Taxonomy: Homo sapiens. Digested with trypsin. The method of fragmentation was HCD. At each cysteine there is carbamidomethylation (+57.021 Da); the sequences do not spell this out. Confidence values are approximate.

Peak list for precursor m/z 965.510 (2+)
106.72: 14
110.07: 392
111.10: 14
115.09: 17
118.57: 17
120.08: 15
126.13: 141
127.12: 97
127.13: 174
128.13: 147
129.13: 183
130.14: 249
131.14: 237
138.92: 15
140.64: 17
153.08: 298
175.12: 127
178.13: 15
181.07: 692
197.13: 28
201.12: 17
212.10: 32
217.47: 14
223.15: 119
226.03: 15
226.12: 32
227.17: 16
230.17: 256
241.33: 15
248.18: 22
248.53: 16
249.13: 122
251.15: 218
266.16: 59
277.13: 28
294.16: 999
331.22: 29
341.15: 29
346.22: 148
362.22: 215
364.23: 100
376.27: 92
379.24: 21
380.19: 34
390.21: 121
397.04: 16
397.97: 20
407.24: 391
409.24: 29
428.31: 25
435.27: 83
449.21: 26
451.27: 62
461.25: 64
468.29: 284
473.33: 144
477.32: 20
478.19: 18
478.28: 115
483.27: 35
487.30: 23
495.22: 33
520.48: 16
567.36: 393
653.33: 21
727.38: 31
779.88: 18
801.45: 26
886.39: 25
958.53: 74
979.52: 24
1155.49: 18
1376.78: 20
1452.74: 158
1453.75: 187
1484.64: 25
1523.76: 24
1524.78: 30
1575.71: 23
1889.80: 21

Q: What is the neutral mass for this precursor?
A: 1929.005 Da, which is the difference m/z − 1.00728 multiplied by 2.

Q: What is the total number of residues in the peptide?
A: The peptide is 17 residues long.

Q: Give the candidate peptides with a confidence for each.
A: (+43.01)-HLLAPGPQDIYDVPPVR - 99%

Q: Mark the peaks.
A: 175.12 -> y1, 468.29 -> y4, 567.36 -> y5, 958.53 -> y8, 1452.74 -> y13, 181.07 -> b1, 294.16 -> b2, 407.24 -> b3, 478.28 -> b4, 451.27 -> y4-17, 153.08 -> a1, 266.16 -> a2, 379.24 -> a3, 197.13 -> int. VP, 226.12 -> int. PQ, 227.17 -> int. LL, 341.15 -> int. PQD, 380.19 -> int. PGPQ, 495.22 -> int. PGPQD, 110.07 -> immonium H, 1453.75 -> y13 M+1

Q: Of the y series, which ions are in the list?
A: y1, y4, y5, y8 and y13.

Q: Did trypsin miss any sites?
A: No site was missed.